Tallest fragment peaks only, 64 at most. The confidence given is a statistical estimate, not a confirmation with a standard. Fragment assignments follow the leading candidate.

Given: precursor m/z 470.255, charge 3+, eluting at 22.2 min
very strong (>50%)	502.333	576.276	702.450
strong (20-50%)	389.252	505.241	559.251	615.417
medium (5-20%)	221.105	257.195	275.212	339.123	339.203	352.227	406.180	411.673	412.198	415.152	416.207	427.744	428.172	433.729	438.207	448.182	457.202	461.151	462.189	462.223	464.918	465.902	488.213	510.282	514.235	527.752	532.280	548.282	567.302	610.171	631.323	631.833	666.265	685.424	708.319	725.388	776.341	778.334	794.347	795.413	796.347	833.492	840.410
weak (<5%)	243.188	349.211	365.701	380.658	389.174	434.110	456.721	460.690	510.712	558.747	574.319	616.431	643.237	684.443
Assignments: 702.450 y6; 502.333 y4; 576.276 b5; 559.251 b5-NH3; 389.252 y3; 615.417 y5; 505.241 b4; 776.341 b7-H2O; 448.182 FDNA internal; 275.212 y2; 631.833 b11²⁺; 833.492 y7; 685.424 y6-NH3; 548.282 a5; 567.302 y10²⁺; 257.195 y2-H2O; 488.213 b4-NH3; 794.347 b7; 684.443 y6-H2O
ID: KFDNAMSIINKK (99%)
Modified residues: none; Monoisotopic mass: 1407.7544 Da; Matched intensity: 61%; Cleavages seen: 9 of 11; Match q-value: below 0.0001; Observed mass: 1407.743 Da

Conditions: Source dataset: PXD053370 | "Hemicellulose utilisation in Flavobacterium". organism=Flavobacterium sp. F52. Conditions of this sample: strain: DSM2064 (UW101); material: whole cells; medium: minimal A medium with xyloglucan. Digestion was done with trypsin. Run on Orbitrap Fusion.